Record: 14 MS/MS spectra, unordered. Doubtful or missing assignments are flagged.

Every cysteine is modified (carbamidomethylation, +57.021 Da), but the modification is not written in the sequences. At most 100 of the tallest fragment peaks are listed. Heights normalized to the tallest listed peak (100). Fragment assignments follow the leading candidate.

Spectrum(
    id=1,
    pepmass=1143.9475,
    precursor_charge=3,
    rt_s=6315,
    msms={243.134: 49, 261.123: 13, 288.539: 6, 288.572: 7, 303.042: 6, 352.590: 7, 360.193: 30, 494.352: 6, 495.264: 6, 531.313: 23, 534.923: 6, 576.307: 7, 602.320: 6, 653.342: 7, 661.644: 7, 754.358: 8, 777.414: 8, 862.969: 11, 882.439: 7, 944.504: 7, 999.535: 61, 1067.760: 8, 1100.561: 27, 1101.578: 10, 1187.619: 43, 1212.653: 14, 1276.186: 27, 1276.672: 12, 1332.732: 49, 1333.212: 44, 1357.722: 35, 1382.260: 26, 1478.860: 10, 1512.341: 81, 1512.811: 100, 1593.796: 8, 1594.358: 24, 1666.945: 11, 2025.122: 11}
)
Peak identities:
531.31,y5
999.54,y9
1187.62,y11 +ST
1357.72,y13 +GI
1276.19,y23 2+
1332.73,y24 2+ +I
1382.26,y25 2+ +V
243.13,b2 +EI
261.12,internal YP
360.19,internal PYV
Matches:
- EIYPYVIQELRPTLNELGISTPEELGLDKV as its M+1 isotope (0.90)
Bond coverage: 8 of 29
From protein: Cytochrome c oxidase subunit 5A, mitochondrial (COX5A, P20674)
Organism: Homo sapiens
Precursor neutral mass: 3428.821 Da (M+1 peak)

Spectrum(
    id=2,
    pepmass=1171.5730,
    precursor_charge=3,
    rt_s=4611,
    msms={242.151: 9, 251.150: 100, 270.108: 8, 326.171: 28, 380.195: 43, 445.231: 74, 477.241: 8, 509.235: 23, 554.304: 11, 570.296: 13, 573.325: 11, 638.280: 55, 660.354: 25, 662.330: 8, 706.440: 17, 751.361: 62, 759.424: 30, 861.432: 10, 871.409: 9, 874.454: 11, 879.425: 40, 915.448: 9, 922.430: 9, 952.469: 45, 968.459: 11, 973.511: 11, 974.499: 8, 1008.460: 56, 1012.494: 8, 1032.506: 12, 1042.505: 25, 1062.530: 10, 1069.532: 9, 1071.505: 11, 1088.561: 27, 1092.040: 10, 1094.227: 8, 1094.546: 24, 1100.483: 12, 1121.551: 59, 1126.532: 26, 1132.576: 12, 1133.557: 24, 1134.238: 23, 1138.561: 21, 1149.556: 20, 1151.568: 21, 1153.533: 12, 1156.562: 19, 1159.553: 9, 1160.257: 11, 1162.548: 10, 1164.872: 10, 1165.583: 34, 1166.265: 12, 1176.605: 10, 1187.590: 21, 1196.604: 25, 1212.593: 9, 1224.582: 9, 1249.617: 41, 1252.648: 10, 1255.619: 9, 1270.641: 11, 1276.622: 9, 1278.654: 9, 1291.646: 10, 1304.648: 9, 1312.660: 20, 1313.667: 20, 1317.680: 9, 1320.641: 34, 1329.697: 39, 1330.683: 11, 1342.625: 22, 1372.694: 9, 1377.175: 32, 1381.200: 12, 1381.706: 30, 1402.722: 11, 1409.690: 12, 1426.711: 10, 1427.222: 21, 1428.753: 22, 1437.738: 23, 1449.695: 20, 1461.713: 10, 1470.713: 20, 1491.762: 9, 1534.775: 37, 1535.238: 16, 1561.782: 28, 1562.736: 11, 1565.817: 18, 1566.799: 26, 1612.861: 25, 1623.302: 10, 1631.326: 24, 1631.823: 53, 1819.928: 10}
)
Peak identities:
445.23,y4
573.33,y5 +K
660.35,y6 +S
759.42,y7 +V
874.45,y8 +D
973.51,y9 +V
1088.56,y10 +D
1329.70,y12 +QI
1428.75,y13 +V
1565.82,y14 +H
1252.65,y22 2+
1381.20,y24 2+ +QE
1437.74,y25 2+ +I
1566.80,y27 2+ +EE
1631.33,y28 2+ +E
1133.56,y29 3+ +H
251.15,b2 +LH
380.20,b3 +E
509.24,b4 +E
638.28,b5 +E
751.36,b6 +I
879.43,b7 +Q
1008.46,b8 +E
1121.55,b9 +L
1249.62,b10 +Q
1320.64,b11 +A
1561.78,b13 +QI
1042.51,b17 2+
1092.04,b18 2+ +V
1212.59,b20 2+ +QI
1377.18,b23 2+ +DVD
1426.71,b24 2+ +V
1071.51,y10-NH3
1312.66,y12-NH3
1187.59,y21-NH3 2+
1372.69,y24-NH3 2+
1461.71,b25-NH3 2+
1631.82,b28-NH3 2+
1165.58,precursor-NH3 3+
242.15,internal IQ
326.17,internal PDL
1313.67,y12-NH3 isotope
1381.71,y24 2+ isotope
1427.22,b24 2+ isotope
Matches:
- LHEEEIQELQAQIQEQHVQIDVDVSKPDLT as its M+1 isotope (0.45)
- LHEEEIQELQAQ(+0.98)IQEQHVQIDVDVSKPDLT (0.15)
- LHEEEIQELQAQIQEQHVQ(+0.98)IDVDVSKPDLT (0.15)
- LHEEEIQELQAQIQ(+0.98)EQHVQIDVDVSKPDLT (0.05)
- anything else (0.20)
From protein: Vimentin (VIM, P08670)
Organism: Homo sapiens
Precursor neutral mass: 3511.697 Da (M+1 peak)

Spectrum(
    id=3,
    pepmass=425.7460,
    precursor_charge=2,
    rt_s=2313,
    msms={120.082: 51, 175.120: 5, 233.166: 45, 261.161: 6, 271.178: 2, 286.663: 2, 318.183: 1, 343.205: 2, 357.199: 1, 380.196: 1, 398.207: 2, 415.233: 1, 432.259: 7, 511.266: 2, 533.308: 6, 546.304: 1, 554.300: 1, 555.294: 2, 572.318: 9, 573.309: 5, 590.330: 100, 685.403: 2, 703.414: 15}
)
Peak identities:
175.12,y1 +R
432.26,y4 +GSI
533.31,y5 +T
590.33,y6 +G
703.41,y7 +L
261.16,b2 +FL
318.18,b3 +G
271.18,y2-NH3
415.23,y4-NH3
572.32,y6-H2O
573.31,y6-NH3
286.66,y6-H2O 2+
685.40,y7-H2O
343.21,y7-H2O 2+
233.17,a2
120.08,F immonium
Matches:
- FLGTGSIR (0.99)
Bond coverage: 5 of 7
From protein: Microprocessor complex subunit DGCR8 (DGCR8, Q8WYQ5)
Organism: Homo sapiens
Precursor neutral mass: 849.477 Da

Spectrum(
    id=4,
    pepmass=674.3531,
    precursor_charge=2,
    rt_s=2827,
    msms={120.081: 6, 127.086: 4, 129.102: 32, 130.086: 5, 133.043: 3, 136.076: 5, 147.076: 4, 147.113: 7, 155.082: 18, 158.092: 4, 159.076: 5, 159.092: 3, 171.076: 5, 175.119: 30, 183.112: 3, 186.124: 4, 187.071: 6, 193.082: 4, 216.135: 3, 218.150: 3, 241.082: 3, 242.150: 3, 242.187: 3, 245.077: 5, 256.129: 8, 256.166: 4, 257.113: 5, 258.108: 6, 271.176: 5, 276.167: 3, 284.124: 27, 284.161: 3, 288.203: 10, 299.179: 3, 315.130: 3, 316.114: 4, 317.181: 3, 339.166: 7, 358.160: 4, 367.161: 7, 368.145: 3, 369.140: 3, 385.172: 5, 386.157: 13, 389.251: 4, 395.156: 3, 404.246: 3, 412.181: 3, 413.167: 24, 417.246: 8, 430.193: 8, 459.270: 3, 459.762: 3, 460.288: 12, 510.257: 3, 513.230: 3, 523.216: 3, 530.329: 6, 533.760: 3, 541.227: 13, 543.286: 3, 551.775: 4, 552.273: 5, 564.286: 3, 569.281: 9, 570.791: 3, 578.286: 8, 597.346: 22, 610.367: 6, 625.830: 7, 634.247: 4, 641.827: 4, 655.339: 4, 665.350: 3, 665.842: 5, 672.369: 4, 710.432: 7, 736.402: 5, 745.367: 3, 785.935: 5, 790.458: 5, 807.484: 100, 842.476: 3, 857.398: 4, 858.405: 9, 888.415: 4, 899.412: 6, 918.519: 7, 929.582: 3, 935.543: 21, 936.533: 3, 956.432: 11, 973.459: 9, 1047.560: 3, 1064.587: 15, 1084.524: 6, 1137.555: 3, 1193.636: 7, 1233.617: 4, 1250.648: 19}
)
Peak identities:
175.12,y1 +R
276.17,y2 +T
389.25,y3 +L
460.29,y4 +A
597.35,y5 +H
710.43,y6 +L
807.48,y7 +P
404.25,y7 2+
935.54,y8 +Q
1064.59,y9 +Q(+0.98)
1193.64,y10 +E
1250.65,y11 +G
625.83,y11 2+
155.08,b2 +PG
284.12,b3 +E
413.17,b4 +Q(+0.98)
541.23,b5 +Q
888.42,b8 +PLH
158.09,y1-NH3
790.46,y7-NH3
918.52,y8-NH3
459.27,y8-H2O 2+
459.76,y8-NH3 2+
1047.56,y9-NH3
1233.62,y11-NH3
395.16,b4-H2O
523.22,b5-H2O
127.09,a2
256.13,a3
385.17,a4
513.23,a5
665.35,precursor-H2O 2+
665.84,precursor-NH3 2+
159.08,internal GE-CO
187.07,internal GE
258.11,internal Q(+0.98)Q
316.11,internal GEQ(+0.98)
Matches:
- PGEQ(+0.98)QPLHALTR (0.98)
Bond coverage: 11 of 11
From protein: Insulin-like growth factor-binding protein 1 (IGFBP1, P08833)
Organism: Homo sapiens
Precursor neutral mass: 1346.692 Da

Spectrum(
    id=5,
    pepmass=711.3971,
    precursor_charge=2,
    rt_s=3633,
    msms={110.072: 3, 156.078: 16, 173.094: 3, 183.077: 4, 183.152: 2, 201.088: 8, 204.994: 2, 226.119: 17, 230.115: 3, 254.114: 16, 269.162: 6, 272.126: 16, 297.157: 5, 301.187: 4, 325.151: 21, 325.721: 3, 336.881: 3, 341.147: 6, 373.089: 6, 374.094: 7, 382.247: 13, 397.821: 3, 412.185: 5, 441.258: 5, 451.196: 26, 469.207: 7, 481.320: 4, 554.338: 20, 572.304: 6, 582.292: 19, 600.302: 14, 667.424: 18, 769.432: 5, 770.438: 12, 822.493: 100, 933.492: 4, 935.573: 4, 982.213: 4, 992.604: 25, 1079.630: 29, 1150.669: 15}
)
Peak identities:
156.08,y1 +H
269.16,y2 +I
382.25,y3 +I
481.32,y4 +V
822.49,y7 +PLM
935.57,y8 +L
992.60,y9 +G
1079.63,y10 +S
1150.67,y11 +A
201.09,b2 +EA
272.13,b3 +A
600.30,b7
183.08,b2-H2O
254.11,b3-H2O
325.15,b4-H2O
412.19,b5-H2O
469.21,b6-H2O
582.29,b7-H2O
173.09,a2
572.30,a7
230.12,internal AAS
441.26,internal PLMV
554.34,internal PLMVI
667.42,internal PLMVII
110.07,H immonium
Matches:
- EAAASGLPLMVIIH (0.99)
Bond coverage: 10 of 13
From protein: Thioredoxin domain-containing protein 12 (TXNDC12, O95881)
Organism: Homo sapiens
Precursor neutral mass: 1420.780 Da

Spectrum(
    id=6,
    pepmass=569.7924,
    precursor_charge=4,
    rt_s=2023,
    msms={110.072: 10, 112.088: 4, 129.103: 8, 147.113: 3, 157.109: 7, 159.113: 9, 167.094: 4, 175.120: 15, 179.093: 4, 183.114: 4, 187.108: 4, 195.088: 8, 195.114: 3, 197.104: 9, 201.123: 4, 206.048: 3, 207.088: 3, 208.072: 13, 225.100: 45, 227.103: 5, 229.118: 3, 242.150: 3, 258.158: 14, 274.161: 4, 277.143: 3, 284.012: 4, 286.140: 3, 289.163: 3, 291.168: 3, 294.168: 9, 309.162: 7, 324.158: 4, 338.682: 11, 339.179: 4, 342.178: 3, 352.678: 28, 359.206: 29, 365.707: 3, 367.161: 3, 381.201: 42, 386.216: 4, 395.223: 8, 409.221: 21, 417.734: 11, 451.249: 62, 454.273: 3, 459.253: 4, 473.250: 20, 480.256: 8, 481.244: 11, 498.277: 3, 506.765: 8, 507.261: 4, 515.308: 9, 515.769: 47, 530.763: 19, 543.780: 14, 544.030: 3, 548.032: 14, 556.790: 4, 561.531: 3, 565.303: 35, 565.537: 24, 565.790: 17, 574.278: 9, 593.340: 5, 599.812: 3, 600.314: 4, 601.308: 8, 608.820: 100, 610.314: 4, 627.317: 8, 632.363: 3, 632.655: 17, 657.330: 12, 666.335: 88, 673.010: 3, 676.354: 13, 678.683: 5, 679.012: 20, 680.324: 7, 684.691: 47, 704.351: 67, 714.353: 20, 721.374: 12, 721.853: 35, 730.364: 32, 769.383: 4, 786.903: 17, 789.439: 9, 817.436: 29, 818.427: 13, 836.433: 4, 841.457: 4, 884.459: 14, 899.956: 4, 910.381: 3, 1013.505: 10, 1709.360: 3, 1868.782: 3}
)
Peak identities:
175.12,y1 +R
359.21,y3 +PS
515.31,y4 +R
258.16,y4 2+
451.25,y8 2+
515.77,y9 2+ +E
565.30,y10 2+ +V
608.82,y11 2+ +S
666.34,y12 2+ +D
730.36,y13 2+ +Q
786.90,y14 2+ +L
899.96,y16 2+ +PE
632.66,y17 3+ +P
684.69,y18 3+ +R
548.03,y19 4+ +H
225.10,b2 +SH
381.20,b3 +R
704.35,b6 +PPE
352.68,b6 2+
817.44,b7 +L
409.22,b7 2+
473.25,b8 2+ +Q
530.76,b9 2+ +D
574.28,b10 2+ +S
157.11,y1-H2O
342.18,y3-NH3
498.28,y4-NH3
714.35,y6-NH3
884.46,y8-NH3
1013.51,y9-NH3
506.77,y9-H2O 2+
507.26,y9-NH3 2+
556.79,y10-NH3 2+
599.81,y11-H2O 2+
657.33,y12-H2O 2+
721.85,y13-NH3 2+
207.09,b2-H2O
197.10,a2
676.35,a6
789.44,a7
565.54,precursor-NH3 4+
159.11,internal SV-CO
183.11,internal LS-H2O
187.11,internal SV
195.11,internal PP
201.12,internal LS
227.10,internal PE
229.12,internal VE
242.15,internal LQ
286.14,internal VEG
294.17,internal HR
324.16,internal PPE
480.26,internal RPPE
680.32,internal PPELQD
110.07,H immonium
112.09,R-NH3 immonium
565.79,precursor-NH3 4+ isotope
600.31,y11-H2O 2+ isotope
Matches:
- SHRPPELQDSVEGLSERPSR (0.99)
Bond coverage: 14 of 19
From protein: Ciliated left-right organizer ZP-N domains-containing protein (CIROZ, Q8N9H9)
Organism: Homo sapiens
Precursor neutral mass: 2275.140 Da

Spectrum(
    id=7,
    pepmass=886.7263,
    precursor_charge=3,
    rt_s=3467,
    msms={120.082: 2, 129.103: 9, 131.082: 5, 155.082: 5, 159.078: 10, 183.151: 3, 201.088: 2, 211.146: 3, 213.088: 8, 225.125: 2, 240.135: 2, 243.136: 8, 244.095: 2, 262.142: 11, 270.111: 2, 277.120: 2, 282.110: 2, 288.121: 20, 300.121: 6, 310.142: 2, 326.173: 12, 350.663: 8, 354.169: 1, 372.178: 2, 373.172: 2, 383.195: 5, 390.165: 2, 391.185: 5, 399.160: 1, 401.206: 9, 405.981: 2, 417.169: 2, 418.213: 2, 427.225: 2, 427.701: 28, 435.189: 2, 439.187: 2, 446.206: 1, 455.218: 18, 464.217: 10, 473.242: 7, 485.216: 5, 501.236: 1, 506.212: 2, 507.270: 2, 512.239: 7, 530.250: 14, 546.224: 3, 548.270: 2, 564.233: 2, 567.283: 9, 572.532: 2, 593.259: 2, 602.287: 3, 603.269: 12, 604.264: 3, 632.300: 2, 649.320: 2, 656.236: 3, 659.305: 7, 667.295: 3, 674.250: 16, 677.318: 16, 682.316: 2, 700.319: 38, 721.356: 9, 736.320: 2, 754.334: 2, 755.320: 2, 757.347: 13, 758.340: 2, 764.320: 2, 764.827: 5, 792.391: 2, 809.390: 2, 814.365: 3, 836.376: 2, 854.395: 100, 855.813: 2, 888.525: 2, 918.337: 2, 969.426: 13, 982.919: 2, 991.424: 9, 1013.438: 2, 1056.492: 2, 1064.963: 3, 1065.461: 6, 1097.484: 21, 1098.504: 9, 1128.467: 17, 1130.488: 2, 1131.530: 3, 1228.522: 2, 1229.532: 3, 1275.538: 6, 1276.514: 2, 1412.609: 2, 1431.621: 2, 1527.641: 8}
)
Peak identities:
262.14,y2 +KD
391.19,y3 +E
506.21,y4 +D
603.27,y5 +P
700.32,y6 +P
350.66,y6 2+
757.35,y7 +G
854.40,y8 +P
427.70,y8 2+
969.43,y9 +D
485.22,y9 2+
1097.48,y11 +GA
1228.52,y12 +M
1527.64,y15 +PDS
764.32,y15 2+
991.42,y19 2+
1064.96,y20 2+ +F
159.08,b2 +SA
288.12,b3 +E
401.21,b4 +L
530.25,b5 +E
677.32,b6 +F
1131.53,b10
373.17,y3-H2O
682.32,y6-H2O
755.32,y15-H2O 2+
982.92,y19-NH3 2+
270.11,b3-H2O
383.20,b4-H2O
512.24,b5-H2O
659.31,b6-H2O
131.08,a2
649.32,a6
155.08,internal PG
183.15,internal PL-CO
201.09,internal AE
211.15,internal PL
213.09,internal PD
225.13,internal EL-H2O
243.14,internal EL
244.10,internal GAD
277.12,internal EF
282.11,internal PDS-H2O
300.12,internal PDS
310.14,internal PPD
326.17,internal PLD
354.17,internal ELE-H2O
372.18,internal ELE
439.19,internal PPDE
455.22,internal PLDE
464.22,internal PGPPD
473.24,internal FPLD
567.28,internal PPDEK
593.26,internal PGPPDE
667.30,internal PLDEPD
120.08,F immonium
1065.46,y20 2+ isotope
1229.53,y12 isotope
Matches:
- SAELEFPLDEPDSMGADPGPPDEKD (0.99)
Bond coverage: 16 of 24
From protein: Microprocessor complex subunit DGCR8 (DGCR8, Q8WYQ5)
Organism: Homo sapiens
Precursor neutral mass: 2657.157 Da

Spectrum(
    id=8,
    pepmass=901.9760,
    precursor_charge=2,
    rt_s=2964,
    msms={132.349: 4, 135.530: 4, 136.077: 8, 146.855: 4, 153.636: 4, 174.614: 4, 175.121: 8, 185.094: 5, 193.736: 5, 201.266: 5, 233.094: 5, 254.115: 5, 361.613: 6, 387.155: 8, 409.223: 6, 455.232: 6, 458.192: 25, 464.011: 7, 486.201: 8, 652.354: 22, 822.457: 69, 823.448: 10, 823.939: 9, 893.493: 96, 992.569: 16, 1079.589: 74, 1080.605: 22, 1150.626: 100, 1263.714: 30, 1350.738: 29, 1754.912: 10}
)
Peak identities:
175.12,y1 +R
409.22,y3 +AY
652.35,y6 +TAA
822.46,y8 +GL
893.49,y9 +A
992.57,y10 +V
1079.59,y11 +S
1150.63,y12 +A
1263.71,y13 +I
1350.74,y14 +S
233.09,b2-H2O
136.08,Y immonium
Matches:
- YSTTSIASVAGLTAAAYR (0.99)
Bond coverage: 10 of 17
From protein: NADH dehydrogenase [ubiquinone] 1 alpha subcomplex subunit 11 (NDUFA11, Q86Y39)
Organism: Homo sapiens
Precursor neutral mass: 1801.937 Da

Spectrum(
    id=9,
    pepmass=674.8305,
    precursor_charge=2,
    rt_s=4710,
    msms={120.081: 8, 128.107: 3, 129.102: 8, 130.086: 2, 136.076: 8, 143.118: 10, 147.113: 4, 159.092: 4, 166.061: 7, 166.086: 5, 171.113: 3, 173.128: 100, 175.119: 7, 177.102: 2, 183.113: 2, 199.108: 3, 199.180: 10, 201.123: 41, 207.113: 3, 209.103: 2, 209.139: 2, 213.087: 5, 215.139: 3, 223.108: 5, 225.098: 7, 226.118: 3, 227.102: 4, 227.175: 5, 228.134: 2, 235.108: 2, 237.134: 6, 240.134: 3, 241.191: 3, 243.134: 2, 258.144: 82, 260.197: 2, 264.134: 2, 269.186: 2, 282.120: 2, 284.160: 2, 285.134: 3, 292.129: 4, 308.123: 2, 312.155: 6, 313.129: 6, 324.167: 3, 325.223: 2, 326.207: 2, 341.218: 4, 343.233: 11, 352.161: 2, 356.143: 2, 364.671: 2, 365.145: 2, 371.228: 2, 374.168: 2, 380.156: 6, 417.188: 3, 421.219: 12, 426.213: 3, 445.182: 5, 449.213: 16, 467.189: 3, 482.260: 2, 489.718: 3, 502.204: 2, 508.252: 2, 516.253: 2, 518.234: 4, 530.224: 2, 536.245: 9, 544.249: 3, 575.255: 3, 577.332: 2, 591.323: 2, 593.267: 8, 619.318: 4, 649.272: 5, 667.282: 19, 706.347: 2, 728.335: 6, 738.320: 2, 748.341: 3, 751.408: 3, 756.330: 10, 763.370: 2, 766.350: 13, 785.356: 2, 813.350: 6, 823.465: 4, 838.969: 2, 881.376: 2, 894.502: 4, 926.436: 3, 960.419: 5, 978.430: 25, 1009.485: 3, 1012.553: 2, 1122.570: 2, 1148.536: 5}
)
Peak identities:
166.09,y1 +F
223.11,y2 +G
530.22,y5 +SGY
667.28,y6 +H
766.35,y7 +V
881.38,y8 +D
978.43,y9 +P
489.72,y9 2+
1148.54,y11 +GL
201.12,b2 +SI
258.14,b3 +G
371.23,b4 +L
649.27,y6-H2O
748.34,y7-H2O
960.42,y9-H2O
183.11,b2-H2O
240.13,b3-H2O
173.13,a2
343.23,a4
143.12,internal IG-CO
171.11,internal IG
209.14,internal VH-CO
213.09,internal PD
225.10,internal HS
237.13,internal VH
282.12,internal HSG
308.12,internal SGY
312.16,internal PDV
324.17,internal VHS
352.16,internal DVH
365.15,internal SGYG
445.18,internal HSGY
449.21,internal PDVH
536.25,internal PDVHS
593.27,internal PDVHSG
120.08,F immonium
136.08,Y immonium
Matches:
- SIGLPDVHSGYGF (0.99)
Bond coverage: 9 of 12
From protein: RNA-splicing ligase RtcB homolog (RTCB, Q9Y3I0)
Organism: Homo sapiens
Precursor neutral mass: 1347.646 Da

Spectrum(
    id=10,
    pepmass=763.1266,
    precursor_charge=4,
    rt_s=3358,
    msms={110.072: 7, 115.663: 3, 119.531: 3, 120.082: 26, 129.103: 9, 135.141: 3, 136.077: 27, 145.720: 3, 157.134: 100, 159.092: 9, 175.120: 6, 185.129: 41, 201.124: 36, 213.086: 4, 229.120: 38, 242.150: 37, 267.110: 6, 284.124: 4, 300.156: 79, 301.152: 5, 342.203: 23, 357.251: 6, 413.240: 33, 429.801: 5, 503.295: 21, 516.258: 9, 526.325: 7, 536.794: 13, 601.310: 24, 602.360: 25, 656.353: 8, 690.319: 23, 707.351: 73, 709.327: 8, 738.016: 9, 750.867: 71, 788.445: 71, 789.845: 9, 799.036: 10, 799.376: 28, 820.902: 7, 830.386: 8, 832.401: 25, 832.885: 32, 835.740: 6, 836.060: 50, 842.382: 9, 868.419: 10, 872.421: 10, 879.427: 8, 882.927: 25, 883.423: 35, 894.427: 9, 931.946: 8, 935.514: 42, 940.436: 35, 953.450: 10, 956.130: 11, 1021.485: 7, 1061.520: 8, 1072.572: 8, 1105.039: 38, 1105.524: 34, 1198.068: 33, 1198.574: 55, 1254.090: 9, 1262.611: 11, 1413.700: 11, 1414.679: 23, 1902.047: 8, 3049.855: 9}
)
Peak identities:
175.12,y1 +R
503.30,y4 +TLN
602.36,y5 +V
788.45,y6 +W
935.51,y7 +F
1072.57,y8 +H
536.79,y8 2+
601.31,y9 2+ +E
1413.70,y11 +PD
707.35,y11 2+
750.87,y12 2+ +S
832.40,y13 2+ +Y
882.93,y14 2+ +T
940.44,y15 2+ +D
1262.61,y20 2+
185.13,b2 +LA
413.24,b4 +LD
526.33,b5 +L
883.42,b22 3+
1254.09,y20-NH3 2+
157.13,a2
201.12,internal LS
213.09,internal PD
229.12,internal LD
267.11,internal EH
300.16,internal ALD
342.20,internal LDL
110.07,H immonium
120.08,F immonium
136.08,Y immonium
159.09,W immonium
Matches:
- LALDLLSWSK(+43.01)DTYSPDEHFWVTLNR (0.90)
Bond coverage: 16 of 24
From protein: N-acetyllactosaminide beta-1,6-N-acetylglucosaminyl-transferase (GCNT2, Q8N0V5)
Organism: Homo sapiens
Precursor neutral mass: 3048.477 Da

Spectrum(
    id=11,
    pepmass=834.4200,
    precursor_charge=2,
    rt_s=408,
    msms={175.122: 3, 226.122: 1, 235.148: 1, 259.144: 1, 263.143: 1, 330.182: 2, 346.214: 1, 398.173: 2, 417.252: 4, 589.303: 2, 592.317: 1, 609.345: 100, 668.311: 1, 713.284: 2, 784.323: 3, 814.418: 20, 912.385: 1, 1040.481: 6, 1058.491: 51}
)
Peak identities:
346.21,y3 +AQK
417.25,y4 +A
589.30,y6 +GD
814.42,y8 +PQ
1058.49,y10 +ED
1040.48,y10-H2O
226.12,internal PQ
398.17,internal DPQG
Matches:
- (+43.01)-VPVSLAEDPQGDAAQK (0.90)
Bond coverage: 5 of 15
From protein: Alpha-1-antitrypsin (SERPINA1, P01009)
Organism: Homo sapiens
Precursor neutral mass: 1666.825 Da

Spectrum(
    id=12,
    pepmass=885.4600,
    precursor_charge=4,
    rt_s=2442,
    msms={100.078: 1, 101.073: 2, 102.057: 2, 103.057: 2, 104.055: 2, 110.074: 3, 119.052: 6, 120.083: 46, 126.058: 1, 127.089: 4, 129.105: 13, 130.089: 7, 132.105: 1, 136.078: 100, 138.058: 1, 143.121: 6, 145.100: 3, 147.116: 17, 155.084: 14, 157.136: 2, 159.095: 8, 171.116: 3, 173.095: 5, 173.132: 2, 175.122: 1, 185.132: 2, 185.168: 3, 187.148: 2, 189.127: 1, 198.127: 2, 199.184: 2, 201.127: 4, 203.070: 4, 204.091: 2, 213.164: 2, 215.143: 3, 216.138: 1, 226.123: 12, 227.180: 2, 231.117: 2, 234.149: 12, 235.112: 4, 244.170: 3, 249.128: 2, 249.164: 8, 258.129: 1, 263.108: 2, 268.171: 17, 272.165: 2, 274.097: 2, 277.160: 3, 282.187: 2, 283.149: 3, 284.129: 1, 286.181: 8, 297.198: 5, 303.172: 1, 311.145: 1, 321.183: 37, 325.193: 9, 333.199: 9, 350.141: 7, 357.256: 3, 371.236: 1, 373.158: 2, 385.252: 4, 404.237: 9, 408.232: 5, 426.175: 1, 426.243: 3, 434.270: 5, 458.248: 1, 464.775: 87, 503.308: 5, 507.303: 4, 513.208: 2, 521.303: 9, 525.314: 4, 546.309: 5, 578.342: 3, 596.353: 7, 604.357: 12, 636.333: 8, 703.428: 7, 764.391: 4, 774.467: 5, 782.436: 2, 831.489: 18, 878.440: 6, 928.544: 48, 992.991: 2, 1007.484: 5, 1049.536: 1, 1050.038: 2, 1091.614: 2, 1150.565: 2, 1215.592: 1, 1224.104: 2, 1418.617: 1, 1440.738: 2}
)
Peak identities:
147.12,y1 +K
333.20,y2 +W
404.24,y3 +A
503.31,y4 +V
604.36,y5 +T
703.43,y6 +V
774.47,y7 +A
831.49,y8 +G
928.54,y9 +P
464.78,y9 2+
1091.61,y10 +Y
546.31,y10 2+
1440.74,y13 +SDF
129.11,y1-H2O
130.09,y1-NH3
127.09,internal PG-CO
143.12,internal AV-CO
145.10,internal AT-CO
155.08,internal PG
171.12,internal AV
173.10,internal AT
173.13,internal IS-CO
185.17,internal LV-CO
187.15,internal TL-CO
199.18,internal LI-CO
201.13,internal IS
203.07,internal SD
213.16,internal LV
215.14,internal TL
226.12,internal PGA
227.18,internal LI
235.11,internal DF-CO
258.13,internal AW
263.11,internal DF
268.17,internal ATL-H2O
272.17,internal AVT
283.15,internal FY-CO
286.18,internal ATL
311.15,internal FY
325.19,internal PGAV
350.14,internal SDF
371.24,internal AVTV
385.25,internal ATLV
426.18,internal DFY
426.24,internal PGAVT
458.25,internal TVAW
513.21,internal SDFY
525.31,internal PGAVTV
101.07,Q immonium
102.06,E immonium
120.08,F immonium
136.08,Y immonium
159.10,W immonium
Matches:
- FPPSSEELQANKATLVCLISDFYPGAVTVAWK (0.60)
- anything else (0.40)
Precursor neutral mass: 3537.811 Da

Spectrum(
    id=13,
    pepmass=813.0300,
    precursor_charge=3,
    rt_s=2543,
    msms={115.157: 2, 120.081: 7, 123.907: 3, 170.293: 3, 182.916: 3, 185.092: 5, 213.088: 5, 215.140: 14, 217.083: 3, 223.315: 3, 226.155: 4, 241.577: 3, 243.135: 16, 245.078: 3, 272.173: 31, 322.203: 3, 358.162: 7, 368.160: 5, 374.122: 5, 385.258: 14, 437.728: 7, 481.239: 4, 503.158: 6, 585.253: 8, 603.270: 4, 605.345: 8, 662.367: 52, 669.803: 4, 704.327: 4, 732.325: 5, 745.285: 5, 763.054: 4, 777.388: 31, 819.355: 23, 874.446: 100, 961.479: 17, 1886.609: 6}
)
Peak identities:
272.17,y2 +PR
385.26,y3 +I
605.35,y5 +GY
662.37,y6 +G
777.39,y7 +D
874.45,y8 +P
437.73,y8 2+
961.48,y9 +S
481.24,y9 2+
732.33,y19 3+
243.14,b2 +LE
358.16,b3 +D
745.29,b6 +EEE
215.14,a2
185.09,internal SP
213.09,internal PD
217.08,internal ED-CO
226.16,internal PK
245.08,internal ED
374.12,internal EDE
585.25,internal PKDED
120.08,F immonium
Matches:
- LEDEEEPKDEDFSPDGGYIPR (0.99)
Bond coverage: 10 of 20
From protein: Thioredoxin domain-containing protein 12 (TXNDC12, O95881)
Organism: Homo sapiens
Precursor neutral mass: 2436.068 Da

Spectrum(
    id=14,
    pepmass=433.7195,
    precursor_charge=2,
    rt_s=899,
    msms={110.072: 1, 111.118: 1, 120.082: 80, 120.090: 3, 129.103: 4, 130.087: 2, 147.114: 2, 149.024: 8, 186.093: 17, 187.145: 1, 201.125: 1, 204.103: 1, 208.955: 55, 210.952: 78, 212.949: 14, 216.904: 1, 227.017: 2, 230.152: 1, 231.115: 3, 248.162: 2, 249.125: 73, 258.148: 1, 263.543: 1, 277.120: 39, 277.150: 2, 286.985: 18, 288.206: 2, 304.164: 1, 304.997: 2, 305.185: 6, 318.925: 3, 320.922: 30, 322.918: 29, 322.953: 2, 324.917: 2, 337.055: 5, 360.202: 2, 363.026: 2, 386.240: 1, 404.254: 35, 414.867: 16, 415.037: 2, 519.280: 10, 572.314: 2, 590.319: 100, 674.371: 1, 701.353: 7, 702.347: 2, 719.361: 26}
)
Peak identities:
147.11,y1 +K
248.16,y2 +T
305.19,y3 +G
404.25,y4 +V
519.28,y5 +D
590.32,y6 +A
719.36,y7 +E
277.12,b2 +FE
129.10,y1-H2O
130.09,y1-NH3
230.15,y2-H2O
386.24,y4-H2O
701.35,y7-H2O
249.13,a2
258.15,internal VGT
120.08,F immonium
Matches:
- FEADVGTK (0.99)
Bond coverage: 7 of 7
From protein: CMP-N-acetylneuraminate-beta-galactosamide-alpha-2,3-sialyltransferase 1 (ST3GAL1, Q11201)
Organism: Homo sapiens
Precursor neutral mass: 865.424 Da

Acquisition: The sample originates from Homo sapiens. Dissociation method: HCD.